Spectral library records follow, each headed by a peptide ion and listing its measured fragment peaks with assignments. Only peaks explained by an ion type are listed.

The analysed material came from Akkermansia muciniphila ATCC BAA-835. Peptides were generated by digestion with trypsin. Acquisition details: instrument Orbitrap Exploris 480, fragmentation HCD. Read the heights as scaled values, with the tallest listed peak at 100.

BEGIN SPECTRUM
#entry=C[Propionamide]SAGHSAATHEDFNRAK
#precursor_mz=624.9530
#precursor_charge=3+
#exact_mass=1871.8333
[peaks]
110.071  81 (Imm-H)
129.102  59 (y1-H2O)
147.059  42 (a1)
147.113  13 (y1)
234.091  28 (a2)
262.086  23 (b2)
315.112  21 (b3-H2O)
333.122  13 (b3)
353.157  9 (internal-SAGH)
488.295  10 (y4)
497.710  13 (b10 2+)
499.206  11 (a5)
508.748  43 (y8 2+)
514.247  10 (y14 3+)
527.203  12 (b5)
537.924  15 (y15 3+)
559.279  12 (y9 2+)
562.234  11 (b11 2+)
566.936  16 (y16 3+)
594.786  11 (y10 2+)
618.949  26 (precursor-H2O 3+)
619.277  100 (precursor-NH3 3+)
619.742  10 (b12 2+)
630.308  15 (y11 2+)
635.363  41 (y5)
673.827  48 (y12 2+)
742.353  35 (y13 2+)
750.390  59 (y6)
756.309  12 (b8)
761.859  10 (y14-H2O 2+)
762.351  10 (y14-NH3 2+)
770.866  47 (y14 2+)
797.376  11 (y15-H2O 2+)
797.883  11 (y15-H2O 2+ isotope)
806.384  53 (y15 2+)
839.347  21 (b9-H2O)
849.902  32 (y16 2+)
857.358  21 (b9)
862.401  10 (y7-NH3)
879.431  79 (y7)
1016.493  23 (y8)
1117.539  13 (y9)
1188.573  13 (y10)
1346.635  11 (y12)
END SPECTRUM
How sure: probable

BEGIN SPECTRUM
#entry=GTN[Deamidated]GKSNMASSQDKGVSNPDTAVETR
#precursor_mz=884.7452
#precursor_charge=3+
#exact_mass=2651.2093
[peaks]
175.118  9 (y1)
244.128  7 (y4-NH3 2+)
276.166  30 (y2)
441.206  8 (b5-H2O)
444.722  17 (y8 2+)
459.219  10 (b5)
546.248  8 (b6)
676.363  30 (y6)
687.350  22 (y13 2+)
723.815  10 (b15-H2O 2+)
744.866  8 (y14 2+)
773.345  10 (b16-H2O 2+)
782.348  20 (b16 2+)
793.710  35 (y23 3+)
852.409  12 (y16 2+)
862.364  14 (b9)
870.414  7 (y8-H2O)
874.388  16 (b18-NH3 2+)
878.744  49 (precursor-H2O 3+)
882.886  19 (b18 2+)
888.442  100 (y8)
895.920  14 (y17 2+)
896.425  18 (y17 2+ isotope)
931.436  19 (b19 2+)
949.403  8 (b10)
996.959  14 (y19 2+)
1002.490  20 (y9)
1053.986  9 (y20 2+)
1054.489  14 (y20 2+ isotope)
1089.513  73 (y10)
1097.507  44 (y21 2+)
1188.567  10 (y11)
1239.553  8 (b25 2+)
1245.614  41 (y12)
1279.526  13 (b13)
1373.676  8 (y13)
END SPECTRUM
How sure: probable